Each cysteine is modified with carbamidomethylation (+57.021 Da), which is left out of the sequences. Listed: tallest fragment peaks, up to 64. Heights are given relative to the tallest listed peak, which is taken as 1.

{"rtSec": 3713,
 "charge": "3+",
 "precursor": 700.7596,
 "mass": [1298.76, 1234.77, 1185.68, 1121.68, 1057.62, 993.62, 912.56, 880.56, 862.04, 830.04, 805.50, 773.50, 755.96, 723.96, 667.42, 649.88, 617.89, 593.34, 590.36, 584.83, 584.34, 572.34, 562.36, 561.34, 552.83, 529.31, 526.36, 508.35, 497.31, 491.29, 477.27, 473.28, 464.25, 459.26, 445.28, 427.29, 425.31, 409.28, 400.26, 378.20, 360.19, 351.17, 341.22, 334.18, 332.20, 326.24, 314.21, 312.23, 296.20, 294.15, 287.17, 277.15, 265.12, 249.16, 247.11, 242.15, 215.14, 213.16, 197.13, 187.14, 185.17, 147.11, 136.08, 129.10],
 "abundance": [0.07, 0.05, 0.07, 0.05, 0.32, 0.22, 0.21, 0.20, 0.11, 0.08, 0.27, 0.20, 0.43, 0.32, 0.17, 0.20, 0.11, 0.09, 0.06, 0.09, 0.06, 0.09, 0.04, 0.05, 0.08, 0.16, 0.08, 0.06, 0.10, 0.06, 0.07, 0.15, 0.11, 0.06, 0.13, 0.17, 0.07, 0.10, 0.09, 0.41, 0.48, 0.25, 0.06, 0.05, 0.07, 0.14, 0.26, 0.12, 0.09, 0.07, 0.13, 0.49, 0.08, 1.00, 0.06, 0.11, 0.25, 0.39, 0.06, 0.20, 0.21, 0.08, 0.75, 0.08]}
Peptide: LYTLVLVLQPQRVLLGM[+15.9949]K - 0.99
Modifications: oxidation on M17; Formula: C98H170N24O24S; Explained intensity: 92%; Protein: Oxidized purine nucleoside triphosphate hydrolase (NUDT1, P36639); Location: 6-23; Protein's organism: Homo sapiens; Order taken from the database: L1-Y2, L6-V7, P10-L14
Identified fragments:
- 147.11: y1
- 294.15: y2
- 351.17: y3
- 464.25: y4
- 1057.62: y9
- 529.31: y9²⁺
- 1185.68: y10
- 593.34: y10²⁺
- 1298.76: y11
- 649.88: y11²⁺
- 755.96: y13²⁺
- 805.50: y14²⁺
- 862.04: y15²⁺
- 912.56: y16²⁺
- 277.15: b2
- 378.20: b3
- 491.29: b4
- 590.36: b5
- 129.10: y1-H2O
- 287.17: y3-CH4SO
- 400.26: y4-CH4SO
- 993.62: y9-CH4SO
- 497.31: y9-CH4SO²⁺
- 1121.68: y10-CH4SO
- 561.34: y10-CH4SO²⁺
- 584.83: y10-NH3²⁺
- 1234.77: y11-CH4SO
- 617.89: y11-CH4SO²⁺
- 723.96: y13-CH4SO²⁺
- 773.50: y14-CH4SO²⁺
- 830.04: y15-CH4SO²⁺
- 880.56: y16-CH4SO²⁺
- 360.19: b3-H2O
- 473.28: b4-H2O
- 572.34: b5-H2O
- 249.16: a2
- 562.36: a5
- 185.17: int LV-CO
- 187.14: int TL-CO
- 197.13: int TL-H2O
- 213.16: int LV
- 215.14: int TL
- 242.15: int LQ
- 247.11: int YT-H2O
- 265.12: int YT
- 296.20: int TLV-H2O
- 312.23: int VLV
- 314.21: int TLV
- 326.24: int LVL
- 341.22: int VLQ
- 425.31: int LVLV
- 427.29: int TLVL
- 477.27: int YTLV
- 136.08: Imm-Y

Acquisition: Sample origin: Homo sapiens. The enzyme used for digestion was trypsin. The data were collected using HCD fragmentation.